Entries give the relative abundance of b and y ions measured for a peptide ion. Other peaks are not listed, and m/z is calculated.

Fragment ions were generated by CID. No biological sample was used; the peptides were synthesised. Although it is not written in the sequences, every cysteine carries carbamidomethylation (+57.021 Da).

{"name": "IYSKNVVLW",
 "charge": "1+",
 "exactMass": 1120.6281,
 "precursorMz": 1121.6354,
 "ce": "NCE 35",
 "mz": [492.282,606.325,705.393,758.456,804.461,845.488,917.545],
 "intensity": [2,8,23,3,50,7,100],
 "ion": ["b4","b5","b6","y6","b7","y7","b8"]}

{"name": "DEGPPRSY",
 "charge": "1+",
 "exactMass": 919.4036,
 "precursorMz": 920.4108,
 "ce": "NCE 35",
 "mz": [619.320,652.305,676.341,739.337,805.384],
 "intensity": [4,4,98,3,100],
 "ion": ["y5","b6","y6","b7","y7"]}

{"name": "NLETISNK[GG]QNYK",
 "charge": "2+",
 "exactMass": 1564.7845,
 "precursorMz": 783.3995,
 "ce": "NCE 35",
 "mz": [228.134,310.176,357.177,424.219,458.225,498.249,507.764,552.278,554.791,571.309,571.794,605.315,658.341,669.836,710.347,726.378,794.416,908.458,995.490,1014.521,1108.575,1142.580,1209.622,1256.623,1338.665,1419.686],
 "intensity": [4,5,12,16,11,3,2,16,7,6,4,8,5,30,5,37,13,27,100,8,24,9,28,8,9,10],
 "ion": ["b2","y2","b3","y3","b4","y7++","b8++","y4","y8++","b5","b9++","y9++","b6","y10++","b11++","y11++","y5","y6","y7","b8","y8","b9","y9","b10","y10","b11"]}

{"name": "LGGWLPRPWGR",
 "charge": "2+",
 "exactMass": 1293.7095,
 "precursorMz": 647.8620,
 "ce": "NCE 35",
 "mz": [228.134,232.140,384.717,414.214,418.220,441.259,515.273,527.298,532.295,534.299,562.809,591.320,624.350,768.426,780.452,877.504,881.510,1063.584,1120.605],
 "intensity": [5,5,31,48,2,14,100,31,7,29,26,26,5,33,60,2,5,7,36],
 "ion": ["b3","y2","y6++","b4","y3","y7++","y4","b5","b9++","y8++","y9++","y10++","b6","y6","b7","b8","y7","b9","b10"]}

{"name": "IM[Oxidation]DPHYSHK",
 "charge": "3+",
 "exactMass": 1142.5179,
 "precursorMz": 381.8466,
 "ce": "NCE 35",
 "mz": [147.113,261.127,305.636,336.167,371.204,376.154,442.206,499.213,515.724,534.267,671.326],
 "intensity": [1,5,1,5,2,100,2,2,2,7,1],
 "ion": ["y1","b2","b5++","y5++","y3","b3","y7++","b8++","y8++","y4","y5"]}